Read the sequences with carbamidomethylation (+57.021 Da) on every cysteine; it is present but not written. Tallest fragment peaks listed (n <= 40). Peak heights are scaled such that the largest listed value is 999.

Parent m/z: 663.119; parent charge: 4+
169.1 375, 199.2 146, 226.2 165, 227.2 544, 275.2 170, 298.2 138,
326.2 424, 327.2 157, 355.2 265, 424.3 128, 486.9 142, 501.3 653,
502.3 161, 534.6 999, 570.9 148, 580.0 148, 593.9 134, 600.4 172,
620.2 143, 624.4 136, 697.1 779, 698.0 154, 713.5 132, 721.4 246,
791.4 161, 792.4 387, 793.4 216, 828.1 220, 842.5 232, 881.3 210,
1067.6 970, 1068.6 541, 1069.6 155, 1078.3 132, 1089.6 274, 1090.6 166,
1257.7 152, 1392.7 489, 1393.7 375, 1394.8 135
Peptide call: APPTKPEAPPATVPEVPQEIVPEKK
Match probability: 99%
Modified residues: none; Matched intensity: 70%; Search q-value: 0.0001; Taxon: Homo sapiens
What each peak is:
169.1	b2
275.2	y2
501.3	y4
502.3	y4 isotope
534.6	y9(2+)
570.9	b12-H2O(2+)
580.0	b12(2+)
600.4	y5
620.2	y17(3+) or b13-H2O(2+)
697.1	y12(2+)
713.5	y6
721.4	b7
792.4	b8
793.4	b8 isotope
828.1	y23(3+)
842.5	y7
881.3	y16(2+)
1067.6	y9
1068.6	y9 isotope
1078.3	y20(2+)
1257.7	b13
1392.7	y12
1393.7	y12 isotope

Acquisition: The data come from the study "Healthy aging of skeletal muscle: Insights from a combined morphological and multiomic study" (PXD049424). The biological material was derived from Homo sapiens. Conditions of this sample: material: skeletal muscle biopsy; clinical group: healthy (no neuromuscular disorder); extract: whole tissue protein lysate, tryptic digest. The proteins had been digested by trypsin. The peptide ions were fragmented by HCD; the mass spectrometer was Orbitrap Fusion Lumos. MS2 resolution: low (0.5 m/z tolerance).